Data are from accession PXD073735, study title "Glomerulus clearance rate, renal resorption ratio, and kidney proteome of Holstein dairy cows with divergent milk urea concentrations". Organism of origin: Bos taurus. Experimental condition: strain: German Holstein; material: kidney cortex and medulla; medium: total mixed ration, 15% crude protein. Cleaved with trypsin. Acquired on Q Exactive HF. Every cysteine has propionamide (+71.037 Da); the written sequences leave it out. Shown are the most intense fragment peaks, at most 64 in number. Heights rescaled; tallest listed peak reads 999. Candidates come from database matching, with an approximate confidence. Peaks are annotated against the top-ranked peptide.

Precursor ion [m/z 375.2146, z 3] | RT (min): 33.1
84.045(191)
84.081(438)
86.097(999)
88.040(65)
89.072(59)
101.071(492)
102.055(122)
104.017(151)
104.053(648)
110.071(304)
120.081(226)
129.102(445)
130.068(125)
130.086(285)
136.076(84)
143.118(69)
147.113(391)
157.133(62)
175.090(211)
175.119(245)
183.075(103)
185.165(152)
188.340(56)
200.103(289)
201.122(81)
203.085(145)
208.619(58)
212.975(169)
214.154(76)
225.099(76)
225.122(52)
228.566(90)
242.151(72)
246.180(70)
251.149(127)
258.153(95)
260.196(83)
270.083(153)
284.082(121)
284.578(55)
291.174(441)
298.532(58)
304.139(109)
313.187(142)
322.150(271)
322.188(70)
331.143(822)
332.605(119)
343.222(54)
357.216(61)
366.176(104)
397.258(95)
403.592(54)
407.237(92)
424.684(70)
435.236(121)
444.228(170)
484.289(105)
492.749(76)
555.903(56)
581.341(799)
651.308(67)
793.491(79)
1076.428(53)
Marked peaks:
m/z 86.097: imm. L/I
m/z 331.143: b3
m/z 581.341: y5
m/z 104.053: imm. M
m/z 101.071: imm. Q
m/z 129.102: y1-18
m/z 291.174: y5^2+
m/z 84.081: imm. K-17
m/z 147.113: y1
m/z 110.071: imm. H
m/z 200.103: internal AQ
m/z 130.086: y1-17
m/z 322.150: internal PSH
m/z 175.090: a2
m/z 84.045: imm. Q-17
m/z 444.228: b4
m/z 203.085: b2
m/z 313.187: internal AQL
m/z 251.149: internal HI
m/z 435.236: internal PSHI
m/z 304.139: internal PSH-18
m/z 484.289: y4
m/z 397.258: y3
m/z 260.196: y2
m/z 793.491: y7
m/z 214.154: internal QL-28
m/z 225.099: internal SH
m/z 242.151: internal QL
Peptide: MAQLVPSHIK
Posterior probability: 99%
Theoretical neutral mass: 1122.6219 Da
Error: +0.0 ppm
Intensity explained: 71%
Bonds covered: 8 of 9
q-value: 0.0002
Organism: Bos taurus
Precursor neutral mass: 1122.622 Da
Order not shown by the fragments: M1-A2